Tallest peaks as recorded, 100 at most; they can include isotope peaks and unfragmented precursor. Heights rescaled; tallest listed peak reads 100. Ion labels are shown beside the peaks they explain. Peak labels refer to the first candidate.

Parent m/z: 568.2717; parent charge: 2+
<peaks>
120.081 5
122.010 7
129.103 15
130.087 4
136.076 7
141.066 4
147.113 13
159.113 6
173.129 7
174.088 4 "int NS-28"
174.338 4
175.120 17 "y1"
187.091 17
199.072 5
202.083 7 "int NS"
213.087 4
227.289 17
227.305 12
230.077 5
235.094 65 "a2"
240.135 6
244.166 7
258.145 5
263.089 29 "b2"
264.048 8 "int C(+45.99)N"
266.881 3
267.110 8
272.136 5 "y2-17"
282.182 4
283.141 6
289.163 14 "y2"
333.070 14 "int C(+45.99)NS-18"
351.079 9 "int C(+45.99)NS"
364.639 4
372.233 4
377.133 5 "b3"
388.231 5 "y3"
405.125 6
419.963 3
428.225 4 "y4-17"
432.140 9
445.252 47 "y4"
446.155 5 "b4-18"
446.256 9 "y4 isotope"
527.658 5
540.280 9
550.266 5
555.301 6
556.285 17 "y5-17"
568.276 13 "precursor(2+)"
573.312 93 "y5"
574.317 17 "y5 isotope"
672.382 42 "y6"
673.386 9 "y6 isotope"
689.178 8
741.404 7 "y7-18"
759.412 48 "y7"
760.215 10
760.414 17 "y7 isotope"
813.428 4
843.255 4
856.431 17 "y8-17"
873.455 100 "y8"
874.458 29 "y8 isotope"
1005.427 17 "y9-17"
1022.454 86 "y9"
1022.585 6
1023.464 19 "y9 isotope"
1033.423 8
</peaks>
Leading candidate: IC(+45.99)NSVQGVNR
P(correct): 0.99
Lower-ranked matches: none
Modifications: methylthio (MMTS) blocking on C2 | Molecular formula: C44H78N16O15S2 | Calculated monoisotopic mass: 1134.5274 Da | Matched intensity: 75% | Neutral mass: 1134.529 Da

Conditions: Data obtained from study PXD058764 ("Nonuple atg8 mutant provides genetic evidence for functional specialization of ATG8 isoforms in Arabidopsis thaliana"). Sampled organism(s): Arabidopsis thaliana. Experimental condition: strain: Col-0; material: seedlings, 7-day-old; extract: streptavidin pull-down of biotinylated proteins, on-bead trypsin digest. The peptides result from digestion with trypsin. Acquisition details: instrument Orbitrap Exploris 480, fragmentation HCD.